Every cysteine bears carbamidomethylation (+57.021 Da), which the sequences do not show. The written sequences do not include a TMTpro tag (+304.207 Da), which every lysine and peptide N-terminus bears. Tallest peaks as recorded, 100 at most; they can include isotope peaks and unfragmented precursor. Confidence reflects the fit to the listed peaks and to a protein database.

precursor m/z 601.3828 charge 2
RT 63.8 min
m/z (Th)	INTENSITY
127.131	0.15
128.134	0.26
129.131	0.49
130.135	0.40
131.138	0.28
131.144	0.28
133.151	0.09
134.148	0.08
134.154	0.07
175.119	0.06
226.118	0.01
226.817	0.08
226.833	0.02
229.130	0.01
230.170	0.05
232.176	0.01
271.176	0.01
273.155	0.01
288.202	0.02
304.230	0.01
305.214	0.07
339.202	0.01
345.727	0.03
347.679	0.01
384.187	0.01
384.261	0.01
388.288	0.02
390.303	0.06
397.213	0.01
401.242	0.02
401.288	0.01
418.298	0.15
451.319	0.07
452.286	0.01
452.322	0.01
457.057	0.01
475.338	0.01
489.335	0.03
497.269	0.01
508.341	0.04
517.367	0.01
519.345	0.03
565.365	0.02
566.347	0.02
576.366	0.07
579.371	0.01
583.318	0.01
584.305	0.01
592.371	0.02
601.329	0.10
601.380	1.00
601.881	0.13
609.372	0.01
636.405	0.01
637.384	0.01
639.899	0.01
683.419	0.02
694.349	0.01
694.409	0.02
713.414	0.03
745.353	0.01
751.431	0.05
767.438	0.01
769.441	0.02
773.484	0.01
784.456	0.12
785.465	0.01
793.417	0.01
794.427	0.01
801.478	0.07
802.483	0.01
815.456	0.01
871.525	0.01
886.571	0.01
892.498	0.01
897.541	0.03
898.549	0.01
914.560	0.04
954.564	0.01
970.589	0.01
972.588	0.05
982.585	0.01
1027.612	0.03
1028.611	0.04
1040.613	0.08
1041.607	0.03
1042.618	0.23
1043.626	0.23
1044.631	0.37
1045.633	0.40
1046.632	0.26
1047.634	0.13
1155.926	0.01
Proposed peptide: ITGPQLLR [very strong, 99%]
Modified residues: only the fixed ones
Precursor mass error: -0.4 ppm
Matched intensity: 58%
Backbone bonds with an ion: 6 of 7
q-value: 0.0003
Species: Bdellovibrio bacteriovorus
Order not shown by the fragments: P4-Q5
Interpreted peaks: prec 2+ 601.380; reporter 129.131; reporter 130.135; reporter 131.138; reporter 131.144; reporter 128.134; b1 418.298; reporter 127.131; prec 2+ 13C 601.881; reporter 133.151; reporter 134.148; reporter 134.154; whole tag 305.214; b5 801.478; b3 576.366; y1 175.119; a1 390.303; b6 914.560; b6-NH3 897.541; b2 519.345; y6 683.419; y2 288.202; prec-H2O 2+ 592.371; y2-NH3 271.176; internal TGPQ 384.187; internal PQLL 452.286; a5 773.484; y5-NH3 609.372; internal PQL 339.202; a6 886.571; y7-NH3 767.438; b5 13C 802.483; y3 401.288; y3-NH3 384.261; b6-NH3 13C 898.549

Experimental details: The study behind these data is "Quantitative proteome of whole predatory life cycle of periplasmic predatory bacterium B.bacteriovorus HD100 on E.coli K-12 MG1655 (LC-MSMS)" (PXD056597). The sample was sourced from Bdellovibrio bacteriovorus HD100. The digesting enzyme was trypsin. Measurements were performed with Orbitrap Fusion Lumos as the instrument.